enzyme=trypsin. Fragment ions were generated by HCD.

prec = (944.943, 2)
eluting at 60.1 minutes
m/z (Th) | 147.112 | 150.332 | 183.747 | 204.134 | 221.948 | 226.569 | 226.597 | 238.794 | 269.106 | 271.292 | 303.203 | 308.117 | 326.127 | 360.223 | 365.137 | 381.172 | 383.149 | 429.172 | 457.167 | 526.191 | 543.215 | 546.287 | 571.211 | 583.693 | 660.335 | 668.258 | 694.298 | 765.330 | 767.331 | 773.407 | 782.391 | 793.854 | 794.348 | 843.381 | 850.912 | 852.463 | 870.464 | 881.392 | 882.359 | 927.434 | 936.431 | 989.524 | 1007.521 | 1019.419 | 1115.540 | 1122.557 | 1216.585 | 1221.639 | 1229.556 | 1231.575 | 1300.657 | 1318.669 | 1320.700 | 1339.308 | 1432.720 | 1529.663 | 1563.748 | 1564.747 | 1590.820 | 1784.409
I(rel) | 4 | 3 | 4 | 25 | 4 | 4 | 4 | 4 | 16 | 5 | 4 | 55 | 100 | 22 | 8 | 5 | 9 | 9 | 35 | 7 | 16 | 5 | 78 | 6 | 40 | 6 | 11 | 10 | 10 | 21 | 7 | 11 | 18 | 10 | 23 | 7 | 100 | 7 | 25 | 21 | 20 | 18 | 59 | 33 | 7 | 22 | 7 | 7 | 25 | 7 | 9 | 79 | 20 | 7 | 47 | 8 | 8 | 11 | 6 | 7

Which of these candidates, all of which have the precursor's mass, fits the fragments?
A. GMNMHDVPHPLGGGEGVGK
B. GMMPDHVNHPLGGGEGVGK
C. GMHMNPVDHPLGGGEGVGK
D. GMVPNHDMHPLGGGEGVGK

It's C: GMHMNPVDHPLGGGEGVGK.

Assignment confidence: 0.99
Ions assigned: 147.11 [y1], 204.13 [y2], 303.20 [y3], 360.22 [y4], 546.29 [y6], 660.34 [y8], 773.41 [y9], 870.46 [y10], 1007.52 [y11], 1122.56 [y12], 1221.64 [y13], 1318.67 [y14], 1432.72 [y15], 1563.75 [y16], 782.39 [y16 2+], 850.91 [y17 2+], 326.13 [b3], 457.17 [b4], 571.21 [b5], 668.26 [b6], 767.33 [b7], 882.36 [b8], 1019.42 [b9], 1229.56 [b11], 1529.66 [b15], 765.33 [b15 2+], 793.85 [b16 2+], 843.38 [b17 2+], 852.46 [y10-H2O], 989.52 [y11-H2O], 1300.66 [y14-H2O], 308.12 [b3-H2O], 429.17 [a4], 543.22 [a5], 936.43 [precursor-NH3 2+], 269.11 [MH internal], 383.15 [HMN internal], 1564.75 [y16 isotope]